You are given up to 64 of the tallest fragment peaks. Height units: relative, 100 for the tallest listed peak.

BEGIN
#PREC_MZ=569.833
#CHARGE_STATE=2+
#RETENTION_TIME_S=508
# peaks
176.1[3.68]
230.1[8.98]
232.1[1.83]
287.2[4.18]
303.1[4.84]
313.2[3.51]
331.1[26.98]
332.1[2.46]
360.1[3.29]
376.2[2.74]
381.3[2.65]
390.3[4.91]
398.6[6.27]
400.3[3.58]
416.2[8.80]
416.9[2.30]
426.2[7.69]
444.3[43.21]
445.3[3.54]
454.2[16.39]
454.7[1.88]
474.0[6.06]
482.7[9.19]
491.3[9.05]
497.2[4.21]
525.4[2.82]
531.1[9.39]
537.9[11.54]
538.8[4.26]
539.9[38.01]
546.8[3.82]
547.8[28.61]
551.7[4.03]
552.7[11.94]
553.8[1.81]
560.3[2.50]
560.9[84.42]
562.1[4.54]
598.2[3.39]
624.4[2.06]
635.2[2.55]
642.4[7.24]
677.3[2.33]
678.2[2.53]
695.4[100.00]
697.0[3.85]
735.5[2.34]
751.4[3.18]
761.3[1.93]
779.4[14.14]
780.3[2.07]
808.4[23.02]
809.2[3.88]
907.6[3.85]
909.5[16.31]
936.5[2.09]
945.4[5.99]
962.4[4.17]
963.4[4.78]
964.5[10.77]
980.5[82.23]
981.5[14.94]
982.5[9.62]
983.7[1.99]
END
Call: [+229.1629]-TIPTHQGR
Reliability: confident, 99%
Modifications: a TMT 6/10/11-plex tag on the N-terminus
Chemical formula: C46[13C]4H84N15[15N]O14
Theoretical neutral mass: 1137.6457 Da
Intensity explained: 54%
Protein match: Tryptophanase (tnaA, Q8XB34)
Protein positions: 96-103
Protein's organism: Escherichia coli
Termini: one end was not made by the enzyme
Assignments:
mz,ion
695.4,y6
560.9,p-H2O^2+
444.3,b2
331.1,b1
808.4,y7
454.2,b6^2+
779.4,b5
964.5,b7
482.7,b7^2+
416.2,a2
426.2,b2-H2O
642.4,b4
303.1,a1
497.2,y4
809.2,y7 isotope
907.6,b6
445.3,b2 isotope
598.2,y5
360.1,y3
751.4,a5
678.2,y6-NH3
677.3,y6-H2O
780.3,b5 isotope
624.4,b4-H2O
761.3,b5-H2O
232.1,y2

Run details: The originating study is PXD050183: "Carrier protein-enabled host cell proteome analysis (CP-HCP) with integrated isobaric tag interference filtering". Sample: Escherichia coli. The enzyme used for digestion was trypsin. Instrument: Orbitrap Fusion (fragmentation by CID). Fragment m/z values are accurate only to about 0.5.